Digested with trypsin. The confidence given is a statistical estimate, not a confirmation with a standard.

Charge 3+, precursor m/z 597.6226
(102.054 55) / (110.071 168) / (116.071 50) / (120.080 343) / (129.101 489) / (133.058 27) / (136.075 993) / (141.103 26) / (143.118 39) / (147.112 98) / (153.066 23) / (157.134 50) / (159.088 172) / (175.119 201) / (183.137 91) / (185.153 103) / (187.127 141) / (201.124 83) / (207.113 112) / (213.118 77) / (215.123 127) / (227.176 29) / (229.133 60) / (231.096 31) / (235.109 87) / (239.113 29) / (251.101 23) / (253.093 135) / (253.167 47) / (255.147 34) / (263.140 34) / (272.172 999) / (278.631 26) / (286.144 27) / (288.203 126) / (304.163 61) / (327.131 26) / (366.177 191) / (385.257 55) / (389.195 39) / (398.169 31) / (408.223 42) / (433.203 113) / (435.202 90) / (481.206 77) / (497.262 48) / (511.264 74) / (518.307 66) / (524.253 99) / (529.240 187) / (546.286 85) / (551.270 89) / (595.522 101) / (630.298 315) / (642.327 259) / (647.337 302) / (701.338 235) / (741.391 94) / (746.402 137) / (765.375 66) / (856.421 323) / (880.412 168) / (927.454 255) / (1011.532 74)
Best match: DHIYIVDAYAGWDPR
Confidence: confident, 99%
Precursor error: +2.0 ppm
Share of listed intensity explained: 52%
Bond coverage: 11 of 14
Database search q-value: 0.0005
Order not fixed by the main ion series: D1-H2, G11-D13
Identified fragments:
imm H	110.071
imm Y	136.075
y1	175.119
internal AY-28	207.113
internal AY	235.109
b2	253.093
y2-17	255.147
y2	272.172
y4-17(2+)	278.631
b3	366.177
b4	529.240
y5	630.298
b5	642.327
y6	701.338
b6	741.391
b7	856.421
b8	927.454